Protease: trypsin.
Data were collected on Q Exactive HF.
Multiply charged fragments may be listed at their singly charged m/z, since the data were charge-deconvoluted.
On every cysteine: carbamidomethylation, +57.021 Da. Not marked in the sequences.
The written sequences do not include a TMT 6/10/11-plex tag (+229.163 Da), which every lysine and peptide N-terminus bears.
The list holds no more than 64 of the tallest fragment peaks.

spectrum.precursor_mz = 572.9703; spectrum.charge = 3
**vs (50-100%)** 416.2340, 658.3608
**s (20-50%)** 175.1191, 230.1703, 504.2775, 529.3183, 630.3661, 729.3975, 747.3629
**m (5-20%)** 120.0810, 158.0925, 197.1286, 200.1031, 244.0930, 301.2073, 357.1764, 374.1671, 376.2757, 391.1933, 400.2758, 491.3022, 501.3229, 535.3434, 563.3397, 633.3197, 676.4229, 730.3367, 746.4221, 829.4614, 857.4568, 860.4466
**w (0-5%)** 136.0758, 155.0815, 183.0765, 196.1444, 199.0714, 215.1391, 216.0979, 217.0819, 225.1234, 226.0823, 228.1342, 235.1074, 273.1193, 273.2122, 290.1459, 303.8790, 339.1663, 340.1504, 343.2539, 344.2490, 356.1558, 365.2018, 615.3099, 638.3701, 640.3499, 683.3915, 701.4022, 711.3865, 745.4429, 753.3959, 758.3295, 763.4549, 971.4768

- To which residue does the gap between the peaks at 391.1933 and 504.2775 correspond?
  The step is 113.0842; leucine or isoleucine (L/I) has residue mass 113.0841 and matches it.

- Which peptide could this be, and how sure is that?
  ADLEAQLNELTDR
Match confidence: 99%

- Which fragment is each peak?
  158.09 is y1-17; 175.12 is y1; 197.13 is internal-LT-18; 199.07 is internal-TD-18; 200.10 is internal-AQ; 215.14 is internal-LT; 216.10 is internal-NE-28; 217.08 is internal-TD; 226.08 is internal-NE-18; 228.13 is internal-LN; 230.17 is cleaved tag; 244.09 is internal-NE; 273.12 is y2-17; 273.21 is a1; 290.15 is y2; 301.21 is b1; 339.17 is internal-LNE-18; 357.18 is internal-LNE; 374.17 is y3-17; 391.19 is y3; 416.23 is b2; 501.32 is a3; 504.28 is y4; 529.32 is b3; 615.31 is y5-18; 630.37 is a4; 633.32 is y5; 640.35 is b4-18; 658.36 is b4; 701.40 is a5; 711.39 is b5-18; 729.40 is b5; 730.34 is y6-17; 747.36 is y6; 829.46 is a6; 857.46 is b6; 860.45 is y7; 971.48 is y8-17